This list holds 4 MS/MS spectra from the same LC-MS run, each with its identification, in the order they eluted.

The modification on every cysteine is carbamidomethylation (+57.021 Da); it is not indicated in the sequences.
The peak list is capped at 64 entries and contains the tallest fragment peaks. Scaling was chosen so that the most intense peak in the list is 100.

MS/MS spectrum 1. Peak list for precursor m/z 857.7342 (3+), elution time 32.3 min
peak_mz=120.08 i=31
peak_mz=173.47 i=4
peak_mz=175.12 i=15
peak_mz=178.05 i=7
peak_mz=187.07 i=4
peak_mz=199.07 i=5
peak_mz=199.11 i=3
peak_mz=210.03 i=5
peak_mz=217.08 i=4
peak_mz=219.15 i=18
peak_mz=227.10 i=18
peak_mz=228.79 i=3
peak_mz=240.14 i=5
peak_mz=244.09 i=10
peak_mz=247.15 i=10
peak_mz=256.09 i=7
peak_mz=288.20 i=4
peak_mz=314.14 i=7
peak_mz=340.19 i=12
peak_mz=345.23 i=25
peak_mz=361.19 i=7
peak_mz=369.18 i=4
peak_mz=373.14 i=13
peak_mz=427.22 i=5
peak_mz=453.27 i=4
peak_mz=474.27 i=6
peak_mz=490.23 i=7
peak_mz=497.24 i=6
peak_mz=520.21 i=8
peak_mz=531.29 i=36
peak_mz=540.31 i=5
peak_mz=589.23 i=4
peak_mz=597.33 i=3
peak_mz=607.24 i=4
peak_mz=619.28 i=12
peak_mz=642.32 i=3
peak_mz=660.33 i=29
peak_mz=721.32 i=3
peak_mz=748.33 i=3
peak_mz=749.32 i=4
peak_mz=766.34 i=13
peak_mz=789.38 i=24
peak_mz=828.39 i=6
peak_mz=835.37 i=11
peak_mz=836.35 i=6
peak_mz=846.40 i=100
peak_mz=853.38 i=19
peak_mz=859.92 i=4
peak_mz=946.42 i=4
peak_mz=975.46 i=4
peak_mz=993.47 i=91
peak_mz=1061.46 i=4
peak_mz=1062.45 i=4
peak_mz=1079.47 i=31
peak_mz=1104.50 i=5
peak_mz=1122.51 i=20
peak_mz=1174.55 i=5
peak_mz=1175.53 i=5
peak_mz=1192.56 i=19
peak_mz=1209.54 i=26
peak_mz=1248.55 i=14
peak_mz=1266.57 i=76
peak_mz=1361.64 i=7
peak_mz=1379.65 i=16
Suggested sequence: FVNEEFSPEILGSEFGEEGEGLR
Chance of being right: 99%
Chemical formula: C114H167N27O41
Protein match: DsrE/DsrF-like family protein (KsCSTR_29720, Q1Q5P6)
Fragment matches:
peak_mz=120.08 i=31 annotation=immonium F
peak_mz=173.47 i=4 annotation=unassigned
peak_mz=175.12 i=15 annotation=y(1)
peak_mz=178.05 i=7 annotation=unassigned
peak_mz=187.07 i=4 annotation=internal-GE
peak_mz=199.07 i=5 annotation=internal-SE-H2O
peak_mz=199.11 i=3 annotation=internal-PE-CO
peak_mz=210.03 i=5 annotation=unassigned
peak_mz=217.08 i=4 annotation=internal-SE
peak_mz=219.15 i=18 annotation=a(2)
peak_mz=227.10 i=18 annotation=internal-PE
peak_mz=228.79 i=3 annotation=unassigned
peak_mz=240.14 i=5 annotation=unassigned
peak_mz=244.09 i=10 annotation=internal-NE
peak_mz=247.15 i=10 annotation=b(2)
peak_mz=256.09 i=7 annotation=unassigned
peak_mz=288.20 i=4 annotation=y(2)
peak_mz=314.14 i=7 annotation=internal-SPE
peak_mz=340.19 i=12 annotation=internal-PEI
peak_mz=345.23 i=25 annotation=y(3)
peak_mz=361.19 i=7 annotation=b(3)
peak_mz=369.18 i=4 annotation=unassigned
peak_mz=373.14 i=13 annotation=internal-NEE
peak_mz=427.22 i=5 annotation=internal-SPEI
peak_mz=453.27 i=4 annotation=internal-PEIL
peak_mz=474.27 i=6 annotation=y(4)
peak_mz=490.23 i=7 annotation=b(4)
peak_mz=497.24 i=6 annotation=y(9)^2+
peak_mz=520.21 i=8 annotation=internal-NEEF
peak_mz=531.29 i=36 annotation=y(5)
peak_mz=540.31 i=5 annotation=unassigned
peak_mz=589.23 i=4 annotation=unassigned
peak_mz=597.33 i=3 annotation=internal-PEILGS
peak_mz=607.24 i=4 annotation=unassigned
peak_mz=619.28 i=12 annotation=b(5)
peak_mz=642.32 i=3 annotation=y(6)-H2O
peak_mz=660.33 i=29 annotation=y(6)
peak_mz=721.32 i=3 annotation=unassigned
peak_mz=748.33 i=3 annotation=b(6)-H2O
peak_mz=749.32 i=4 annotation=b(6)-NH3
peak_mz=766.34 i=13 annotation=b(6)
peak_mz=789.38 i=24 annotation=y(7)
peak_mz=828.39 i=6 annotation=y(8)-H2O
peak_mz=835.37 i=11 annotation=b(7)-H2O
peak_mz=836.35 i=6 annotation=b(7)-NH3
peak_mz=846.40 i=100 annotation=y(8)
peak_mz=853.38 i=19 annotation=b(7)
peak_mz=859.92 i=4 annotation=y(16)^2+
peak_mz=946.42 i=4 annotation=unassigned
peak_mz=975.46 i=4 annotation=y(9)-H2O
peak_mz=993.47 i=91 annotation=y(9)
peak_mz=1061.46 i=4 annotation=b(9)-H2O
peak_mz=1062.45 i=4 annotation=b(9)-NH3
peak_mz=1079.47 i=31 annotation=b(9)
peak_mz=1104.50 i=5 annotation=y(10)-H2O
peak_mz=1122.51 i=20 annotation=y(10)
peak_mz=1174.55 i=5 annotation=b(10)-H2O
peak_mz=1175.53 i=5 annotation=b(10)-NH3
peak_mz=1192.56 i=19 annotation=b(10)
peak_mz=1209.54 i=26 annotation=y(11)
peak_mz=1248.55 i=14 annotation=y(12)-H2O
peak_mz=1266.57 i=76 annotation=y(12)
peak_mz=1361.64 i=7 annotation=y(13)-H2O
peak_mz=1379.65 i=16 annotation=y(13)

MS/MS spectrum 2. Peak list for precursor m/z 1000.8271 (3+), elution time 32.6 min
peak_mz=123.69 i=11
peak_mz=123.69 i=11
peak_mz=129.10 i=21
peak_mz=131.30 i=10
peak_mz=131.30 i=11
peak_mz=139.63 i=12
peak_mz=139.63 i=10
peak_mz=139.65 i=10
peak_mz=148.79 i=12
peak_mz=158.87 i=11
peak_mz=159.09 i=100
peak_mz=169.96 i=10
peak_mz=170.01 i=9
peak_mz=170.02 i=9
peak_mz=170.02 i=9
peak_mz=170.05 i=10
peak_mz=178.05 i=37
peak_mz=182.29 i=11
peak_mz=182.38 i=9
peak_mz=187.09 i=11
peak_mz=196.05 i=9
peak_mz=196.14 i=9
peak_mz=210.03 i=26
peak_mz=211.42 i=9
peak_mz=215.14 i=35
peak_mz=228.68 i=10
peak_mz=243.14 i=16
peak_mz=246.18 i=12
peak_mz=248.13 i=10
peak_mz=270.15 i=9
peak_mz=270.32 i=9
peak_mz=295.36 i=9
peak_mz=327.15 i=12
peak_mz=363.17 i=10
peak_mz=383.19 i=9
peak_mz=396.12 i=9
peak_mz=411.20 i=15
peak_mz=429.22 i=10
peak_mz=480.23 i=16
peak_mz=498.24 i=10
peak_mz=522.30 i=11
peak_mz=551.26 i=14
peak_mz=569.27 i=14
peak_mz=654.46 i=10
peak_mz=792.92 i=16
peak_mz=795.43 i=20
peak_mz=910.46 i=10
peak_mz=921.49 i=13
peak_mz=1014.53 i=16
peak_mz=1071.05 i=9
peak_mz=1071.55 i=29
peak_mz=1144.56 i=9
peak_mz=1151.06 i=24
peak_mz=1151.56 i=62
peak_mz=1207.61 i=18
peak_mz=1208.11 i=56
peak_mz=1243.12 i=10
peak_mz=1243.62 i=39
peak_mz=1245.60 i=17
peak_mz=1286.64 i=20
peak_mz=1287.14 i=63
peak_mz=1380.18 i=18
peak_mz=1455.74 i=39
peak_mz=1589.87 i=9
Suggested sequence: ELWSALCNGESGIKPITSFDTTAFEVK
Chance of being right: 99%
Chemical formula: C134H206N32O44S
Protein match: 3-oxoacyl-[acyl-carrier-protein] synthase 2 (fabF, Q1PYH6)
Fragment matches:
peak_mz=123.69 i=11 annotation=unassigned
peak_mz=123.69 i=11 annotation=unassigned
peak_mz=129.10 i=21 annotation=y(1)-H2O
peak_mz=131.30 i=10 annotation=unassigned
peak_mz=131.30 i=11 annotation=unassigned
peak_mz=139.63 i=12 annotation=unassigned
peak_mz=139.63 i=10 annotation=unassigned
peak_mz=139.65 i=10 annotation=unassigned
peak_mz=148.79 i=12 annotation=unassigned
peak_mz=158.87 i=11 annotation=unassigned
peak_mz=159.09 i=100 annotation=immonium W
peak_mz=169.96 i=10 annotation=unassigned
peak_mz=170.01 i=9 annotation=unassigned
peak_mz=170.02 i=9 annotation=unassigned
peak_mz=170.02 i=9 annotation=unassigned
peak_mz=170.05 i=10 annotation=unassigned
peak_mz=178.05 i=37 annotation=unassigned
peak_mz=182.29 i=11 annotation=unassigned
peak_mz=182.38 i=9 annotation=unassigned
peak_mz=187.09 i=11 annotation=unassigned
peak_mz=196.05 i=9 annotation=unassigned
peak_mz=196.14 i=9 annotation=unassigned
peak_mz=210.03 i=26 annotation=unassigned
peak_mz=211.42 i=9 annotation=unassigned
peak_mz=215.14 i=35 annotation=a(2)
peak_mz=228.68 i=10 annotation=unassigned
peak_mz=243.14 i=16 annotation=b(2)
peak_mz=246.18 i=12 annotation=y(2)
peak_mz=248.13 i=10 annotation=unassigned
peak_mz=270.15 i=9 annotation=unassigned
peak_mz=270.32 i=9 annotation=unassigned
peak_mz=295.36 i=9 annotation=unassigned
peak_mz=327.15 i=12 annotation=unassigned
peak_mz=363.17 i=10 annotation=unassigned
peak_mz=383.19 i=9 annotation=unassigned
peak_mz=396.12 i=9 annotation=unassigned
peak_mz=411.20 i=15 annotation=b(3)-H2O
peak_mz=429.22 i=10 annotation=b(3)
peak_mz=480.23 i=16 annotation=unassigned
peak_mz=498.24 i=10 annotation=b(4)-H2O
peak_mz=522.30 i=11 annotation=y(4)
peak_mz=551.26 i=14 annotation=unassigned
peak_mz=569.27 i=14 annotation=b(5)-H2O
peak_mz=654.46 i=10 annotation=unassigned
peak_mz=792.92 i=16 annotation=unassigned
peak_mz=795.43 i=20 annotation=y(7)
peak_mz=910.46 i=10 annotation=y(8)
peak_mz=921.49 i=13 annotation=unassigned
peak_mz=1014.53 i=16 annotation=unassigned
peak_mz=1071.05 i=9 annotation=y(20)^2+
peak_mz=1071.55 i=29 annotation=unassigned
peak_mz=1144.56 i=9 annotation=y(10)
peak_mz=1151.06 i=24 annotation=y(21)^2+
peak_mz=1151.56 i=62 annotation=y(21)^2+ 13C
peak_mz=1207.61 i=18 annotation=y(22)^2+
peak_mz=1208.11 i=56 annotation=unassigned
peak_mz=1243.12 i=10 annotation=y(23)^2+
peak_mz=1243.62 i=39 annotation=unassigned
peak_mz=1245.60 i=17 annotation=y(11)
peak_mz=1286.64 i=20 annotation=y(24)^2+
peak_mz=1287.14 i=63 annotation=unassigned
peak_mz=1380.18 i=18 annotation=unassigned
peak_mz=1455.74 i=39 annotation=y(13)
peak_mz=1589.87 i=9 annotation=unassigned

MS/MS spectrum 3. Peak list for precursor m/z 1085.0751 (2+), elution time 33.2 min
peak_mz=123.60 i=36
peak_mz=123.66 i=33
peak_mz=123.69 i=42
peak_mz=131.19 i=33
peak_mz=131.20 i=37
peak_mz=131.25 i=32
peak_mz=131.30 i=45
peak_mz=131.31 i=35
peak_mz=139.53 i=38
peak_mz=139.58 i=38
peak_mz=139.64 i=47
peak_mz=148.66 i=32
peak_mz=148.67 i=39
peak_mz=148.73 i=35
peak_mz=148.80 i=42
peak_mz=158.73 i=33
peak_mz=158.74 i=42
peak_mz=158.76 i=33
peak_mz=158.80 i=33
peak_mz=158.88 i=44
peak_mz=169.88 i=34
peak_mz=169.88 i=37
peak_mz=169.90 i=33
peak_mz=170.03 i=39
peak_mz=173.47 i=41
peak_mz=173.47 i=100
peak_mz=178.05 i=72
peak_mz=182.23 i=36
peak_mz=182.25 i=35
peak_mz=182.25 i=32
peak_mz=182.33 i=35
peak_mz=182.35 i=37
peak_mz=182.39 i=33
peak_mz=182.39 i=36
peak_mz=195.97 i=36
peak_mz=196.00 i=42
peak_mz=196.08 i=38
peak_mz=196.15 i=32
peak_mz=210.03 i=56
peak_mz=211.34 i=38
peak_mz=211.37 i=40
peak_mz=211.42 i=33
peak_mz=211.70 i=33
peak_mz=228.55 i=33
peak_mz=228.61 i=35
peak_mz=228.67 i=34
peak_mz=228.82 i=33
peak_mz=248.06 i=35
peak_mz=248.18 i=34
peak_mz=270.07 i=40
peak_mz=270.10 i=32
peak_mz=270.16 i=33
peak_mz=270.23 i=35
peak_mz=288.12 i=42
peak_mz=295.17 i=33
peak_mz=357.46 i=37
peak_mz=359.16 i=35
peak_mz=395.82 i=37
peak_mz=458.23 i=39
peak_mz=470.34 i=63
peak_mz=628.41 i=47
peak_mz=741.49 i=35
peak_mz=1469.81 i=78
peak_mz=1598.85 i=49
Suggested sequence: VASEAIEGGADWLEIGTPLIK
Chance of being right: 90%
Chemical formula: C98H157N23O32
Protein match: 3-hexulose-6-phosphate synthase (hpsA, Q1Q1F1)
Fragment matches:
peak_mz=123.60 i=36 annotation=unassigned
peak_mz=123.66 i=33 annotation=unassigned
peak_mz=123.69 i=42 annotation=unassigned
peak_mz=131.19 i=33 annotation=unassigned
peak_mz=131.20 i=37 annotation=unassigned
peak_mz=131.25 i=32 annotation=unassigned
peak_mz=131.30 i=45 annotation=unassigned
peak_mz=131.31 i=35 annotation=unassigned
peak_mz=139.53 i=38 annotation=unassigned
peak_mz=139.58 i=38 annotation=unassigned
peak_mz=139.64 i=47 annotation=unassigned
peak_mz=148.66 i=32 annotation=unassigned
peak_mz=148.67 i=39 annotation=unassigned
peak_mz=148.73 i=35 annotation=unassigned
peak_mz=148.80 i=42 annotation=unassigned
peak_mz=158.73 i=33 annotation=unassigned
peak_mz=158.74 i=42 annotation=unassigned
peak_mz=158.76 i=33 annotation=unassigned
peak_mz=158.80 i=33 annotation=unassigned
peak_mz=158.88 i=44 annotation=unassigned
peak_mz=169.88 i=34 annotation=unassigned
peak_mz=169.88 i=37 annotation=unassigned
peak_mz=169.90 i=33 annotation=unassigned
peak_mz=170.03 i=39 annotation=unassigned
peak_mz=173.47 i=41 annotation=unassigned
peak_mz=173.47 i=100 annotation=unassigned
peak_mz=178.05 i=72 annotation=unassigned
peak_mz=182.23 i=36 annotation=unassigned
peak_mz=182.25 i=35 annotation=unassigned
peak_mz=182.25 i=32 annotation=unassigned
peak_mz=182.33 i=35 annotation=unassigned
peak_mz=182.35 i=37 annotation=unassigned
peak_mz=182.39 i=33 annotation=unassigned
peak_mz=182.39 i=36 annotation=unassigned
peak_mz=195.97 i=36 annotation=unassigned
peak_mz=196.00 i=42 annotation=unassigned
peak_mz=196.08 i=38 annotation=unassigned
peak_mz=196.15 i=32 annotation=unassigned
peak_mz=210.03 i=56 annotation=unassigned
peak_mz=211.34 i=38 annotation=unassigned
peak_mz=211.37 i=40 annotation=unassigned
peak_mz=211.42 i=33 annotation=unassigned
peak_mz=211.70 i=33 annotation=unassigned
peak_mz=228.55 i=33 annotation=unassigned
peak_mz=228.61 i=35 annotation=unassigned
peak_mz=228.67 i=34 annotation=unassigned
peak_mz=228.82 i=33 annotation=unassigned
peak_mz=248.06 i=35 annotation=unassigned
peak_mz=248.18 i=34 annotation=unassigned
peak_mz=270.07 i=40 annotation=unassigned
peak_mz=270.10 i=32 annotation=unassigned
peak_mz=270.16 i=33 annotation=unassigned
peak_mz=270.23 i=35 annotation=unassigned
peak_mz=288.12 i=42 annotation=unassigned
peak_mz=295.17 i=33 annotation=unassigned
peak_mz=357.46 i=37 annotation=unassigned
peak_mz=359.16 i=35 annotation=unassigned
peak_mz=395.82 i=37 annotation=unassigned
peak_mz=458.23 i=39 annotation=b(5)
peak_mz=470.34 i=63 annotation=y(4)
peak_mz=628.41 i=47 annotation=y(6)
peak_mz=741.49 i=35 annotation=y(7)
peak_mz=1469.81 i=78 annotation=y(14)
peak_mz=1598.85 i=49 annotation=y(15)

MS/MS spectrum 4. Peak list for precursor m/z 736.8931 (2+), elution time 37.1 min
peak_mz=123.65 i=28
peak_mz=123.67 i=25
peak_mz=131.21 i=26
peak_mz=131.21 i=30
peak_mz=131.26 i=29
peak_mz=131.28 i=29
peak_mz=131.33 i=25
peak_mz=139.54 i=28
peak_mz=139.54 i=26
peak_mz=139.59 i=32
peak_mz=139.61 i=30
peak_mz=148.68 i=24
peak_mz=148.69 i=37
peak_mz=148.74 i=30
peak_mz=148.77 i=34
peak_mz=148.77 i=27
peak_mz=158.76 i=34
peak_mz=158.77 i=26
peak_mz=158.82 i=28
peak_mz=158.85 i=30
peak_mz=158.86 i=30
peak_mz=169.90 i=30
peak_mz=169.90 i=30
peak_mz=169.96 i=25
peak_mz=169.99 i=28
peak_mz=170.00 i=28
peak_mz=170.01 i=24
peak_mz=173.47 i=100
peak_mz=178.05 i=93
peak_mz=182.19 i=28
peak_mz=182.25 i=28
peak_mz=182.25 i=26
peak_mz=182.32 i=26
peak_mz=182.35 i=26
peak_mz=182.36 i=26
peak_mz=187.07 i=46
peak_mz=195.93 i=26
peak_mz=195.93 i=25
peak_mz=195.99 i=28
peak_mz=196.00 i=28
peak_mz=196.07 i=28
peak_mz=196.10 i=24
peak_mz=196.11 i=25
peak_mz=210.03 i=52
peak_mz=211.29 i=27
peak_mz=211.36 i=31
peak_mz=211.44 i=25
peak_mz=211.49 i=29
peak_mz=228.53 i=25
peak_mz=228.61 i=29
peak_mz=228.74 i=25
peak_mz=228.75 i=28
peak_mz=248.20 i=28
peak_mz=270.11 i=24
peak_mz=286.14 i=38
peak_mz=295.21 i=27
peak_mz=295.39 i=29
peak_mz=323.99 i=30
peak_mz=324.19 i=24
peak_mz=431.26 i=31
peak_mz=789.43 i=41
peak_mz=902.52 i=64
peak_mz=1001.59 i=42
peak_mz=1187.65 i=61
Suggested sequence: DAVGEVLNMIAGGVK
Chance of being right: 90%
Chemical formula: C63H109N17O21S
Fragment matches:
peak_mz=123.65 i=28 annotation=unassigned
peak_mz=123.67 i=25 annotation=unassigned
peak_mz=131.21 i=26 annotation=unassigned
peak_mz=131.21 i=30 annotation=unassigned
peak_mz=131.26 i=29 annotation=unassigned
peak_mz=131.28 i=29 annotation=unassigned
peak_mz=131.33 i=25 annotation=unassigned
peak_mz=139.54 i=28 annotation=unassigned
peak_mz=139.54 i=26 annotation=unassigned
peak_mz=139.59 i=32 annotation=unassigned
peak_mz=139.61 i=30 annotation=unassigned
peak_mz=148.68 i=24 annotation=unassigned
peak_mz=148.69 i=37 annotation=unassigned
peak_mz=148.74 i=30 annotation=unassigned
peak_mz=148.77 i=34 annotation=unassigned
peak_mz=148.77 i=27 annotation=unassigned
peak_mz=158.76 i=34 annotation=unassigned
peak_mz=158.77 i=26 annotation=unassigned
peak_mz=158.82 i=28 annotation=unassigned
peak_mz=158.85 i=30 annotation=unassigned
peak_mz=158.86 i=30 annotation=unassigned
peak_mz=169.90 i=30 annotation=unassigned
peak_mz=169.90 i=30 annotation=unassigned
peak_mz=169.96 i=25 annotation=unassigned
peak_mz=169.99 i=28 annotation=unassigned
peak_mz=170.00 i=28 annotation=unassigned
peak_mz=170.01 i=24 annotation=unassigned
peak_mz=173.47 i=100 annotation=unassigned
peak_mz=178.05 i=93 annotation=unassigned
peak_mz=182.19 i=28 annotation=unassigned
peak_mz=182.25 i=28 annotation=unassigned
peak_mz=182.25 i=26 annotation=unassigned
peak_mz=182.32 i=26 annotation=unassigned
peak_mz=182.35 i=26 annotation=unassigned
peak_mz=182.36 i=26 annotation=unassigned
peak_mz=187.07 i=46 annotation=b(2)
peak_mz=195.93 i=26 annotation=unassigned
peak_mz=195.93 i=25 annotation=unassigned
peak_mz=195.99 i=28 annotation=unassigned
peak_mz=196.00 i=28 annotation=unassigned
peak_mz=196.07 i=28 annotation=unassigned
peak_mz=196.10 i=24 annotation=unassigned
peak_mz=196.11 i=25 annotation=unassigned
peak_mz=210.03 i=52 annotation=unassigned
peak_mz=211.29 i=27 annotation=unassigned
peak_mz=211.36 i=31 annotation=unassigned
peak_mz=211.44 i=25 annotation=unassigned
peak_mz=211.49 i=29 annotation=unassigned
peak_mz=228.53 i=25 annotation=unassigned
peak_mz=228.61 i=29 annotation=unassigned
peak_mz=228.74 i=25 annotation=unassigned
peak_mz=228.75 i=28 annotation=unassigned
peak_mz=248.20 i=28 annotation=unassigned
peak_mz=270.11 i=24 annotation=unassigned
peak_mz=286.14 i=38 annotation=b(3)
peak_mz=295.21 i=27 annotation=unassigned
peak_mz=295.39 i=29 annotation=unassigned
peak_mz=323.99 i=30 annotation=unassigned
peak_mz=324.19 i=24 annotation=unassigned
peak_mz=431.26 i=31 annotation=y(5)
peak_mz=789.43 i=41 annotation=y(8)
peak_mz=902.52 i=64 annotation=y(9)
peak_mz=1001.59 i=42 annotation=y(10)
peak_mz=1187.65 i=61 annotation=y(12)

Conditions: Origin (species): Candidatus Kuenenia stuttgartensis. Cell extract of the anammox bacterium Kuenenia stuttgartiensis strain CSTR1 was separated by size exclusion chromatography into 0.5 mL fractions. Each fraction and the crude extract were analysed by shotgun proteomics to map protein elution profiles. Sample details: run type: fraction series; strain: CSTR1; material: cell extract; extract: size exclusion fraction F18 (0.5 mL); fraction: F18. Enzymatic digestion was performed using trypsin. Run on Orbitrap Fusion, fragmented with HCD.